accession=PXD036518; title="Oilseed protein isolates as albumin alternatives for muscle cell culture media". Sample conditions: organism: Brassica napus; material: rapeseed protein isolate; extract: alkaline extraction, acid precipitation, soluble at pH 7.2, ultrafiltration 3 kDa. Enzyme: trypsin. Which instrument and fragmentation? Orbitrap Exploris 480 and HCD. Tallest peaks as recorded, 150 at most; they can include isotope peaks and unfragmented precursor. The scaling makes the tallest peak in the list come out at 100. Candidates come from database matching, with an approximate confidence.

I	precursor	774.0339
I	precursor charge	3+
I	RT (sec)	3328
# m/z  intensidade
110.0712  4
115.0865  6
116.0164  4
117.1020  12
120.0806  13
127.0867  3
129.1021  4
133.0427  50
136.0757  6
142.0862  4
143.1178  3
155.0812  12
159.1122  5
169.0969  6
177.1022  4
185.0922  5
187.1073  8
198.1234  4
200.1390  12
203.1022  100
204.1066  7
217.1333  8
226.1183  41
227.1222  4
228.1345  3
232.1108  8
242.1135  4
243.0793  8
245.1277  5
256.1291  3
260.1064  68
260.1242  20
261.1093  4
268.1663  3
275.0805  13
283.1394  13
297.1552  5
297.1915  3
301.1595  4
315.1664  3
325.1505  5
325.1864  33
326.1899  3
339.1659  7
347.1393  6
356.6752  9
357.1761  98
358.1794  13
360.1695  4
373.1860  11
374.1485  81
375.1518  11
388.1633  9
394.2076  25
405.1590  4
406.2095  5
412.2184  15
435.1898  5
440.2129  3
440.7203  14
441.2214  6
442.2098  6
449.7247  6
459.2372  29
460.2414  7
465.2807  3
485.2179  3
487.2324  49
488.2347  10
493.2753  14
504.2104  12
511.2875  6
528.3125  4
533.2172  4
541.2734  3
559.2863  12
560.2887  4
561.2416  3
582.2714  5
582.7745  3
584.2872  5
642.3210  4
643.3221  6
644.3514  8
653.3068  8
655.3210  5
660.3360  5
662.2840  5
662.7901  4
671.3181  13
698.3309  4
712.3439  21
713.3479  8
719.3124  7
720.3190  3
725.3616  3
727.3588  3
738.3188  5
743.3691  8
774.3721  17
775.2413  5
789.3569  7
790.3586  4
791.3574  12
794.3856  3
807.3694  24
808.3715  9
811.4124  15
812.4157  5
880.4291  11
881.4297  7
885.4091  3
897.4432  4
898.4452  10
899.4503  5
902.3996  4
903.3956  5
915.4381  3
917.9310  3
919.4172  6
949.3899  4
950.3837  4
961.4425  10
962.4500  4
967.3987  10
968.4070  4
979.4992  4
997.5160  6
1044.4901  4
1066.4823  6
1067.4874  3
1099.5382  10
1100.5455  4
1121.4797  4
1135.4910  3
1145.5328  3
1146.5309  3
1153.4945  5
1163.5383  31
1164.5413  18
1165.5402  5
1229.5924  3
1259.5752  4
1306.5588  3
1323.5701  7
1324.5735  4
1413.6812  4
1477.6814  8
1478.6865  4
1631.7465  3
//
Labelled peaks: 203.1022 y2, 357.1761 y4, 374.1485 b3, 260.1064 b2, 133.0427 immonium C(cam), 487.2324 b4, 226.1183 internal-PQ, 325.1864 internal-NIP, 1163.5383 y10, 459.2372 a4, 807.3694 internal-PFQK(+58.01)TM(+15.99), 712.3439 b6, 260.1242 y3, 1164.5413 y10 13C, 811.4124 b7, 412.2184 internal-PQVS, 120.0806 immonium F, 671.3181 internal-PQVSVC(+57.02), 358.1794 y4 13C, 275.0805 internal-C(+57.02)N, 200.1390 internal-NI-CO, 791.3574 y7, 559.2863 internal-PFQK(+58.01), 155.0812 internal-PG, 504.2104 y5, 373.1860 internal-PFQ, 880.4291 b8-H2O, 375.1518 b3 13C, 898.4452 b8, 488.2347 b4 13C, 1099.5382 y10-CH4SO, 808.3715 internal-PFQK(+58.01)TM(+15.99) 13C, 388.1633 internal-C(+57.02)NI, 187.1073 internal-VS, 713.3479 b6 13C, 217.1333 internal-PF-CO, 232.1108 a2, 460.2414 a4 13C, 1323.5701 y11, 339.1659 y4-H2O, 204.1066 y2 13C, 881.4297 b8-H2O 13C, 347.1393 internal-SVC(+57.02), 919.4172 y8, 169.0969 internal-VS-H2O, 511.2875 internal-PQVSV, 1066.4823 y9, 997.5160 b9, 1165.5402 y10 13C2, 435.1898 internal-K(+58.01)TM(+15.99), 245.1277 internal-PF, 159.1122 internal-VS-CO, 662.2840 y11²⁺, 660.3360 internal-PFQK(+58.01)T, 584.2872 b5, 899.4503 b8 13C, 582.2714 y10²⁺, 812.4157 b7 13C, 185.0922 y2-H2O, 242.1135 y3-H2O, 1324.5735 y11 13C, 533.2172 internal-C(+57.02)PFQ, 662.7901 y11²⁺ 13C, 227.1222 internal-PQ 13C, 405.1590 internal-C(+57.02)PF, 1259.5752 y11-CH4SO, 902.3996 y8-NH3, 1100.5455 y10-CH4SO 13C, 198.1234 internal-PQ-CO, 560.2887 internal-PFQK(+58.01) 13C, 979.4992 b9-H2O, 261.1093 b2 13C, 228.1345 internal-NI, 326.1899 internal-NIP 13C, 1067.4874 y9 13C, 727.3588 y7-CH4SO, 485.2179 internal-C(+57.02)NIP, 794.3856 b7-NH3, 127.0867 internal-PG-CO, 1145.5328 y10-H2O, 315.1664 internal-QK(+58.01), 582.7745 y10²⁺ 13C, 440.2129 y5-CH4SO, 1146.5309 y10-H2O 13C
Best candidate: VC(+57.02)NIPQVSVC(+57.02)PFQK(+58.01)TM(+15.99)PGPS (likely, 75%)
Observed mass: 2319.080 Da